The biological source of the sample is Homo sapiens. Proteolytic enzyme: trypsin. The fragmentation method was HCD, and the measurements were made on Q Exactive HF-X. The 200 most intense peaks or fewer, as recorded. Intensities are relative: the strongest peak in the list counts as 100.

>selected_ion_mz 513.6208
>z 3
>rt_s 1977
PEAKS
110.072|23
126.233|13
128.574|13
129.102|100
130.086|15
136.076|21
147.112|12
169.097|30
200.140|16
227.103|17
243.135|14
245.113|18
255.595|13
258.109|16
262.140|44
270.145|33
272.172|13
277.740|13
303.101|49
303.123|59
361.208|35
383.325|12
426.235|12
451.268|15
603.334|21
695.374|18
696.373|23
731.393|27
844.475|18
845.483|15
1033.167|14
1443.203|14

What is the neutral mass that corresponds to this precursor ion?
Evaluating 3 × (m/z − 1.00728) gives 1537.841 Da.

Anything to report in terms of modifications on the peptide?
No modification to report.

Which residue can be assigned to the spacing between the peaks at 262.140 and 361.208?
The residue mass of valine (V) is 99.068, which matches the gap of 99.068.

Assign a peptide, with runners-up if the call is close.
AKPATPEIQEIVDK
Chance of being right: 0.99
Other possibilities: none found

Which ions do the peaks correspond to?
y(1)-H2O+ (129.102); y(2)+ (262.140); y(3)+ (361.208); PAT internal (270.145); y(6)+ (731.393); y(5)+ (603.334); y(2)-NH3+ (245.113); b(7)+ (695.374); y(7)+ (844.475); b(2)+ (200.140); b(5)-H2O+ (451.268); y(7)+ M+1 (845.483); y(1)-NH3+ (130.086); y(1)+ (147.112)

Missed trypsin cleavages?
Zero.